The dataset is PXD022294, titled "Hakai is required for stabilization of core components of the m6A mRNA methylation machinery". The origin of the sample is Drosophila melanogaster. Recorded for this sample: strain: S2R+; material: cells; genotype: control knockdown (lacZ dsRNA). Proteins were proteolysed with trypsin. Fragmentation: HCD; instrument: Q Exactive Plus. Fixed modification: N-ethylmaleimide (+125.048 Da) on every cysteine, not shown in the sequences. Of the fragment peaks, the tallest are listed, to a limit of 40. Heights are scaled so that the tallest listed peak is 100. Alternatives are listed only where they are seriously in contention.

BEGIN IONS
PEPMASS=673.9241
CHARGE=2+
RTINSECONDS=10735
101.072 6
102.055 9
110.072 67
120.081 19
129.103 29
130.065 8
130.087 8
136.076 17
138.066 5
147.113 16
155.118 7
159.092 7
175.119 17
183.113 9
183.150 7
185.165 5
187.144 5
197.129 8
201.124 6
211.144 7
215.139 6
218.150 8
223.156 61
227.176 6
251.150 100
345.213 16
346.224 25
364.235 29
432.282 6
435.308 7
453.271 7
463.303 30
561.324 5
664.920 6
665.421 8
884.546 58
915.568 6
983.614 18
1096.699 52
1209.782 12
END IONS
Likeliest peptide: HLLVPLIELTAK
Match confidence: 0.99
Alternatives: none in contention
Modifications: none; Elemental formula: C64H111N15O16; Share of listed intensity explained: 84%; Cleavages seen: 8 of 11; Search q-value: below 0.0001; Order taken from the database: P5-I7, L9-T10
Labelled peaks: 102.055 Imm-E | 110.072 Imm-H | 129.103 y1-H2O | 130.087 y1-NH3 | 147.113 y1 | 183.150 internal PL-CO | 187.144 internal LT-CO | 197.129 internal VP | 201.124 y2-NH3 | 211.144 internal PL | 215.139 internal LT | 218.150 y2 | 223.156 a2 | 227.176 internal LL | 251.150 b2 | 346.224 b3-H2O | 364.235 b3 | 432.282 y4 | 435.308 a4 | 453.271 internal PLIE | 463.303 b4 | 561.324 y5 | 664.920 parent-H2O++ | 665.421 parent-H2O++ iso1 | 884.546 y8 | 915.568 b8 | 983.614 y9 | 1096.699 y10 | 1209.782 y11